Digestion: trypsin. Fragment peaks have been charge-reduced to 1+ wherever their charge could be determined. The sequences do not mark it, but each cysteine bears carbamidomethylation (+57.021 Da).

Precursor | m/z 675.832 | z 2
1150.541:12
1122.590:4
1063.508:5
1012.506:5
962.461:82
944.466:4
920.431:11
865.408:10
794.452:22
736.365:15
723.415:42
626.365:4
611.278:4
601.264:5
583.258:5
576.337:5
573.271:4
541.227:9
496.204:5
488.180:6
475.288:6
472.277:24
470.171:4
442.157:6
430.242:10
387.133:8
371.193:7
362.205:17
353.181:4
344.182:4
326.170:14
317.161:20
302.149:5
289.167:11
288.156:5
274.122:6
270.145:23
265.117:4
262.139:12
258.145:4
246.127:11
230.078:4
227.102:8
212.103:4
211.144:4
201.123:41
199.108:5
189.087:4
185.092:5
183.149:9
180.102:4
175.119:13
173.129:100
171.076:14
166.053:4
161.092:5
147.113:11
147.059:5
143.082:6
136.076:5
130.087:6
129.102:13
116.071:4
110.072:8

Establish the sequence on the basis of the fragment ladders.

Since the precursor at m/z 675.832 has charge 2+, its neutral mass is 1349.649 Da.

Stepping through the y ions from the C-terminus, beginning from water plus a proton (19.018):
y1 147.113: +128.095 = K
y3 362.205: +215.092 = maybe N + T, or Q + S; order not shown
y4 475.288: +113.083 = L/I
y5 576.337: +101.049 = T
y6 736.365: +160.028 = C(+57.02)
y7 865.408: +129.043 = E
y8 962.461: +97.053 = P
y9 1063.508: +101.047 = T
y10 1150.541: +87.033 = S
Taking the last y ion from MH+ leaves 200.12 = maybe L/I + S, or T + V; order not shown

b ladder, read from the N-terminal end, beginning with a proton (1.007):
b2 201.123: +200.116 = maybe L/I + S, or T + V; order not shown
b3 288.156: +87.033 = S

From these steps alone: (200.116 Da)STPECTL(215.092 Da)K. Mass does not tell L from I, so L stands for either.

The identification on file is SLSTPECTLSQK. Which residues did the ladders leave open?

200.116: SL, 200.116 by calculation
215.092: SQ, 215.091 by calculation
Total: 1349.650 Da calculated, 1349.649 Da from the precursor.

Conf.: 0.99
What each peak is:
147.11	y1
362.21	y3
475.29	y4
576.34	y5
736.37	y6
865.41	y7
962.46	y8
1063.51	y9
1150.54	y10
201.12	b2
288.16	b3
129.10	y1-H2O
130.09	y1-NH3
258.15	y2-NH3
270.15	b3-H2O
371.19	b4-H2O
173.13	a2
161.09	ST-CO internal
171.08	ST-H2O internal
189.09	ST internal
199.11	TP internal
227.10	PE internal
387.13	PEC internal
488.18	TPEC internal
601.26	PECTL internal